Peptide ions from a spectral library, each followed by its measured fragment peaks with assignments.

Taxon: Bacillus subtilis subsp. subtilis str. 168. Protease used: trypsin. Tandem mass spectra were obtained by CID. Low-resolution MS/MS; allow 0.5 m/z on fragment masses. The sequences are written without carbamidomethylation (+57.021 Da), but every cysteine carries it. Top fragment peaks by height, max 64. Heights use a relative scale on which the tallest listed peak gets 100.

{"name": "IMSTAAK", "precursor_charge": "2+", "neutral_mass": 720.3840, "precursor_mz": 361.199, "ions": [[129.01,1],[147.13,2],[169.09,16],[190.14,2],[216.40,1],[217.07,35,"a2"],[218.09,1],[228.13,2],[245.05,25,"b2"],[246.13,1],[272.48,1],[287.22,2],[289.15,2],[301.17,2],[308.36,1],[317.24,1],[318.20,6],[320.16,1],[329.21,2],[332.17,3,"b3"],[334.07,1],[337.11,2],[339.30,4],[340.21,3],[343.25,9],[344.18,6],[346.52,6],[349.10,4],[352.02,61,"precursor-H2O^2+"],[352.75,10],[355.17,3],[390.20,1],[433.31,1],[434.34,1],[459.33,2],[477.24,100,"y5"],[478.33,6,"y5 13C"],[490.31,2],[562.32,1],[590.32,2],[608.31,18,"y6"],[609.34,3,"y6 13C"]]}
How sure: 0.99

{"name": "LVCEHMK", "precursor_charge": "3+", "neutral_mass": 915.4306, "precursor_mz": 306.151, "ions": [[129.04,2],[130.09,2],[147.08,2],[185.08,22,"a2"],[186.17,1],[188.07,1],[205.01,5],[208.19,2],[213.08,10,"b2"],[245.14,2],[246.13,2],[247.14,1],[260.15,2],[263.21,2],[270.21,1],[272.49,1],[278.12,4,"y2"],[283.95,3],[284.70,2],[288.12,6],[289.17,2],[290.79,2],[291.93,6],[294.26,2],[295.06,3],[297.32,5],[298.09,1],[300.01,7],[300.68,1],[320.26,1],[343.86,10,"y5-H2O^2+"],[344.69,1],[350.47,1],[352.74,100,"y5^2+"],[359.88,2],[365.44,3],[366.33,4],[385.40,1],[393.33,3],[394.51,2],[402.26,81,"y6^2+"],[403.07,1],[415.32,1],[426.91,1],[450.65,1],[544.32,1],[558.27,1]]}
How sure: 0.99

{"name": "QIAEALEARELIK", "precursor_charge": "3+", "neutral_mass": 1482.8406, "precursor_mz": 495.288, "ions": [[190.15,11],[201.17,10],[303.17,16],[360.43,23],[365.18,30,"y6^2+"],[365.90,10],[415.11,12],[418.26,13],[423.33,10],[424.33,15],[429.96,29,"y7^2+"],[430.86,8],[445.08,10],[447.08,11],[449.96,12],[451.12,17],[459.35,20],[464.58,20],[465.33,12],[467.31,12],[472.21,10],[473.52,63],[474.40,26],[477.08,29],[478.12,49],[480.32,26],[481.14,12],[483.74,26],[484.57,12],[486.13,100,"y8^2+"],[486.97,47],[489.45,45,"precursor-H2O^3+"],[515.46,8],[521.82,40,"y9^2+"],[522.45,18],[547.58,16],[566.43,9],[571.69,25],[572.44,8],[586.57,32,"y10^2+"],[602.74,8],[604.01,65,"b11-H2O^2+"],[621.93,99,"y11^2+"],[622.57,28],[625.90,20],[633.43,10],[634.78,10],[635.61,18],[646.27,8],[657.47,16],[660.67,43],[670.11,8],[683.11,12],[686.48,15],[687.36,28],[705.49,24],[720.45,12],[729.50,8,"y6"],[733.93,33],[734.57,19],[737.41,11],[771.50,9],[800.56,20],[858.37,10,"y7"]]}
How sure: 0.98